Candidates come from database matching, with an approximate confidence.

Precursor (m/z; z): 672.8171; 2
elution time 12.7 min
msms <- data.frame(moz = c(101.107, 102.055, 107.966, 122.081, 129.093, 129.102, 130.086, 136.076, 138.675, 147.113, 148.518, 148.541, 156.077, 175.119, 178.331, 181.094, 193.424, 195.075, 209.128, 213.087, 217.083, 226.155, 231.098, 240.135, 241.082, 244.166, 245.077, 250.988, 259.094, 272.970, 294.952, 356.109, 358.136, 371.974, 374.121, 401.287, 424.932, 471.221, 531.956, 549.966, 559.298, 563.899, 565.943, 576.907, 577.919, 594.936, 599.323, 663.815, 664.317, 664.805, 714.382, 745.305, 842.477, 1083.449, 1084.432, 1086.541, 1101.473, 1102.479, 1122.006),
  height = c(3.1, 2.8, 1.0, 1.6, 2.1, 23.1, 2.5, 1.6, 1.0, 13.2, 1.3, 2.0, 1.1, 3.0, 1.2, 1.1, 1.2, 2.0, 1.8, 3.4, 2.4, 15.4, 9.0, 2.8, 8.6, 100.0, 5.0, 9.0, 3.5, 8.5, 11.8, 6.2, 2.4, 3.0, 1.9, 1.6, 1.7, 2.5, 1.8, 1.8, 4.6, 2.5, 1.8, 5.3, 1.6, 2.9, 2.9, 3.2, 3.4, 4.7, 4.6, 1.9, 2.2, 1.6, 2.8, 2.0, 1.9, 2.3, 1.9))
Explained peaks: {"y1 +K": 147.113, "y2 +P": 244.166, "y6": 714.382, "y7 +K": 842.477, "y9 +DE": 1086.541, "b2 +EE": 259.094, "b3 +D": 374.121, "b6 +EKN": 745.305, "b9 +ENI": 1101.473, "y1-H2O": 129.102, "y1-NH3": 130.086, "y2-H2O": 226.155, "b2-H2O": 241.082, "b3-H2O": 356.109, "a1": 102.055, "a2": 231.098, "parent-H2O++": 663.815, "internal-ED-CO": 217.083, "internal-ED": 245.077, "internal-NEN": 358.136, "internal-NENI": 471.221, "Imm-K": 101.107, "parent-H2O++ M+1": 664.317, "b9 M+1": 1102.479}
Proposed sequence: EEDEKNENIPK 99%
Mods: none
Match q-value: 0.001

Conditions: Biological source: Xenopus laevis. Experimental condition: material: egg extract replicating chromatin; fraction: band 06. Protein digestion was performed with trypsin. Measurements were performed with Orbitrap Fusion Lumos as the instrument.